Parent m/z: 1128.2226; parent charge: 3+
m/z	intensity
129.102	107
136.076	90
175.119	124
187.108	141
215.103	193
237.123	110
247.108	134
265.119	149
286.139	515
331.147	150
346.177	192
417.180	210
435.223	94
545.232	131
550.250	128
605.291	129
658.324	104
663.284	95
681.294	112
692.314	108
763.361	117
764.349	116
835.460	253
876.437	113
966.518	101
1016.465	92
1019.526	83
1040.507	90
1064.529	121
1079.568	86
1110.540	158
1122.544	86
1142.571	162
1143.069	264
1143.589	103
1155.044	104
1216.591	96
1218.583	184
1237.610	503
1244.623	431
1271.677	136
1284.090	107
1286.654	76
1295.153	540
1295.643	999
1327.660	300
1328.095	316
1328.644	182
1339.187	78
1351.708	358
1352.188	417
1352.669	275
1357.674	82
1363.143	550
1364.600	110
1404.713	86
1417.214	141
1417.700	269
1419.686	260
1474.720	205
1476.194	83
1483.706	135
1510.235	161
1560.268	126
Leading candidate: YTVADMITGFGVAEAAKHYYDIYGGTVEGKR
Confidence: highly likely, 90%
PTMs: none | Chemical formula: C153H228N38O47S | Calculated mass: 3381.6340 Da | Explained intensity: 42% | Bond coverage: 13 of 30 | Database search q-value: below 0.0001 | Protein's organism: Cellulophaga lytica | Observed mass: 3381.646 Da
Annotated peaks:
imm. Y 136.076
y1 175.119
a2 237.123
b2-H2O 247.108
b2 265.119
int. VAD 286.139
b3-H2O 346.177
int. VADM 417.180
b4 435.223
b5 550.250
b6-H2O 663.284
b6 681.294
y9 966.518
y19^2 1064.529
y10 1079.568
p-NH3^3 1122.544
y21^2 1142.571
y21^2 iso1 1143.069
b12-H2O 1237.610
y23^2 1244.623
y24^2 1295.153
y25^2 1351.708
y12 1357.674
y26^2 1417.214
y27^2 1474.720
y28^2 1510.235

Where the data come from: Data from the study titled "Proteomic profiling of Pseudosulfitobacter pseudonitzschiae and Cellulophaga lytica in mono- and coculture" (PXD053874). The study's record names Cellulophaga lytica and Pseudosulfitobacter pseudonitzschiae. Sample conditions: material: cells from agar colonies; medium: RMAR agar (1.2% agar). Proteolytic enzyme: trypsin. Tandem mass spectra were obtained on Orbitrap Exploris 480 by means of HCD fragmentation.